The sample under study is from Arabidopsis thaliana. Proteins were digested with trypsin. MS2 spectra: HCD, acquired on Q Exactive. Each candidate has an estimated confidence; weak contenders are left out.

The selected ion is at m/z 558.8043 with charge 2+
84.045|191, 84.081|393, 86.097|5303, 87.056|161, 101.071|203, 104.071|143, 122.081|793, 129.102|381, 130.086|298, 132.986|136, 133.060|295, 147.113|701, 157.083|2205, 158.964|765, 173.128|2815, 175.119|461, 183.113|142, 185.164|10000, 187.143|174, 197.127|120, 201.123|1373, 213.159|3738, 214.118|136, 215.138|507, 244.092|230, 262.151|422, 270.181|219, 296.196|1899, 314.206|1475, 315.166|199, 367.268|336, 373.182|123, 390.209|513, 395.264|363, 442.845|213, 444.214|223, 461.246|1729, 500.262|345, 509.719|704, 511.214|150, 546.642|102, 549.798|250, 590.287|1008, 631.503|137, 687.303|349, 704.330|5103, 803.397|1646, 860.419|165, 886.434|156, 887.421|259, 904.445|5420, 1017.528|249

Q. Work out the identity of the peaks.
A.
  175.119 y1 +R
  262.151 y2 +S
  390.209 y3 +Q
  461.246 y4 +A
  590.287 y5 +E
  704.330 y6 +N
  803.397 y7 +V
  904.445 y8 +T
  1017.528 y9 +I
  213.159 b2 +VI
  314.206 b3 +T
  373.182 y3-NH3
  444.214 y4-NH3
  687.303 y6-NH3
  886.434 y8-H2O
  887.421 y8-NH3
  500.262 y9-H2O(2+)
  296.196 b3-H2O
  395.264 b4-H2O
  185.164 a2
  549.798 p-H2O(2+)
  173.128 internal TV-CO
  183.113 internal TV-H2O
  187.143 internal IT-CO
  197.127 internal IT-H2O
  201.123 internal TV
  214.118 internal VN
  215.138 internal IT
  244.092 internal NE
  315.166 internal TVN
  84.045 E-H2O immonium
  86.097 L/I immonium
  87.056 N immonium
  101.071 Q immonium

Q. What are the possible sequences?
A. VITVNEAQSR (near certain, 99%)

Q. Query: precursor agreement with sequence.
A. By calculation the m/z is 558.8040, which means an error of +0.5 ppm.

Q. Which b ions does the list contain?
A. b2 and b3.

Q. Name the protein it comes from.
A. Glycine-rich RNA-binding protein 8 (RBG8, Q03251), residues 76 to 85 (not unique: other genes encoding it, 2).

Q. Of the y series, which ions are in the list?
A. y1, y2, y3, y4, y5, y6, y7, y8 and y9.